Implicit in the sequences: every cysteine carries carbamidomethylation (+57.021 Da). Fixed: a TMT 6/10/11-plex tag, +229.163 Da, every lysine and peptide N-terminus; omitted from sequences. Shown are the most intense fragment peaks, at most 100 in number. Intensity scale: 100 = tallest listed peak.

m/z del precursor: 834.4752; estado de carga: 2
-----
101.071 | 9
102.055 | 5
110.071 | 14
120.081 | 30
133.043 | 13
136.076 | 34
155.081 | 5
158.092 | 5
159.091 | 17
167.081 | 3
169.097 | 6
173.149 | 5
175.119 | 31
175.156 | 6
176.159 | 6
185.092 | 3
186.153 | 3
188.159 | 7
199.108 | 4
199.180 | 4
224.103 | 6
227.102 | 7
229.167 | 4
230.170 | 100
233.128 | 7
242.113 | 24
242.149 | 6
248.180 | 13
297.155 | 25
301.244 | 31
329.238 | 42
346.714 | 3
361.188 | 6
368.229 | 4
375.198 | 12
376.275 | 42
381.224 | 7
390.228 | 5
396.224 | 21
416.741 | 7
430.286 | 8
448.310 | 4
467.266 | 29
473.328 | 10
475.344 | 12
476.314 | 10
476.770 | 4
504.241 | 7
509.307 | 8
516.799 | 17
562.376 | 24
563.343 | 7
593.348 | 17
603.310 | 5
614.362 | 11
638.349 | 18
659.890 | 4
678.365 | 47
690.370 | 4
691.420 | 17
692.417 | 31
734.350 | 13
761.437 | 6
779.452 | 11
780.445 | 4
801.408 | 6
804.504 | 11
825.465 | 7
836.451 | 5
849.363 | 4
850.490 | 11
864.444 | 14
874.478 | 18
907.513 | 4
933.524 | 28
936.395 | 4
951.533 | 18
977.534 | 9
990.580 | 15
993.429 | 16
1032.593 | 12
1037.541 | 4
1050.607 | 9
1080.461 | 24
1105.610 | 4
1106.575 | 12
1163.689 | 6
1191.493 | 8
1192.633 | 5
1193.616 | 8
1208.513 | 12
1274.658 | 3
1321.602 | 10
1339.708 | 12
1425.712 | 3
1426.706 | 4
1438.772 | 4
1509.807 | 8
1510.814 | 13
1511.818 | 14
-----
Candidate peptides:
1. VFSDWLESVK: 0.99
Calculated monoisotopic mass: 1666.9336 Da | Error: +1.3 ppm | Neutral mass: 1666.936 Da | Residues whose order the peaks leave open: none
Fragment assignments:
- 102.06: immonium E
- 120.08: immonium F
- 159.09: immonium W
- 230.17: cleaved tag
- 301.24: a(1)
- 329.24: b(1)
- 376.28: y(1)
- 448.31: a(2)
- 475.34: y(2)
- 562.38: y(3)
- 563.34: b(3)
- 678.37: b(4)
- 691.42: y(4)
- 804.50: y(5)
- 825.47: precursor-H2O²⁺
- 836.45: a(5)
- 864.44: b(5)
- 977.53: b(6)
- 990.58: y(6)
- 1105.61: y(7)
- 1106.58: b(7)
- 1192.63: y(8)
- 1274.66: b(9)-H2O
- 1339.71: y(9)

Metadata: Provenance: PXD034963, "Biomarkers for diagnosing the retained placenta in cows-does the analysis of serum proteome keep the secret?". Sample species: Bos taurus. Conditions of this sample: material: serum; time: 12-24 h after calving; mixed groups: retained placenta and physiologic puerperium samples plus pooled internal standard. Cleaved with trypsin. Source instrument: Q Exactive.